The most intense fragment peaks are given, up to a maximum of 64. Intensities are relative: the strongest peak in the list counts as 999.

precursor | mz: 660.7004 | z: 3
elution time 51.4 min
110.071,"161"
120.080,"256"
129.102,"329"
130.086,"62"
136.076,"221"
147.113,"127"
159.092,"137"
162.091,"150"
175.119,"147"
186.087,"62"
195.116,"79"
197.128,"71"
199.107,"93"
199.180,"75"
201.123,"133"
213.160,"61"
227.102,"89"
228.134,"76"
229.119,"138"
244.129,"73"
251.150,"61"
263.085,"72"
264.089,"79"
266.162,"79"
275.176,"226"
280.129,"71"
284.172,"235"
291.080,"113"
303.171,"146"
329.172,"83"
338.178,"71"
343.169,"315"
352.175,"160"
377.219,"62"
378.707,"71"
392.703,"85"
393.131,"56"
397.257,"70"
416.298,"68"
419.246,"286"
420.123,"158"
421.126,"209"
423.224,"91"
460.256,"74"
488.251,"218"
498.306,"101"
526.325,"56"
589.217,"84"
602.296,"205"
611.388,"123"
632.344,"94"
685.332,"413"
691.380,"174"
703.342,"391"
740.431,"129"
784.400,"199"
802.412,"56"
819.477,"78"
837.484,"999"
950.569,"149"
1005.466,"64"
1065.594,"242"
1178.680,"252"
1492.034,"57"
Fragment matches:
- y1, 147.113
- y2, 284.172
- y3, 397.257
- y4, 498.306
- y5, 611.388
- y6, 740.431
- y7, 837.484
- y7^2, 419.246
- y8, 950.569
- y9, 1065.594
- y10, 1178.680
- b2, 303.171
- b4, 488.251
- b5, 602.296
- b6, 703.342
- b7, 802.412
- y1-18, 129.102
- y1-17, 130.086
- y2-18, 266.162
- y7-18, 819.477
- b6-18, 685.332
- b7-18, 784.400
- a2, 275.176
- a4, 460.256
- internal-GQ, 186.087
- internal-PE-28, 199.107
- internal-TV, 201.123
- internal-VI, 213.160
- internal-PE, 227.102
- internal-ID, 229.119
- internal-LH, 251.150
- internal-PELTLH, 691.380
- imm. H, 110.071
- imm. Y, 136.076
Match: (+26)-IYGQNTVIDIPELTLHK
Chance of being right: 90%
Calculated monoisotopic mass: 1979.0728 Da | Precursor error: +3.3 ppm | Backbone bonds with an ion: 14 of 16 | Measured neutral mass: 1979.079 Da

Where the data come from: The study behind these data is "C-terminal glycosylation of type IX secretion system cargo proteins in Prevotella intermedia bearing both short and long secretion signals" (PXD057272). Taxon: Prevotella intermedia ATCC 25611 = DSM 20706. Experimental condition: strain: ATCC 25611; medium: brain-heart infusion and tryptic soy broth with hemin, vitamin K and cysteine; time: 24 h growth. Digestion: trypsin. Acquired on Orbitrap Fusion Lumos.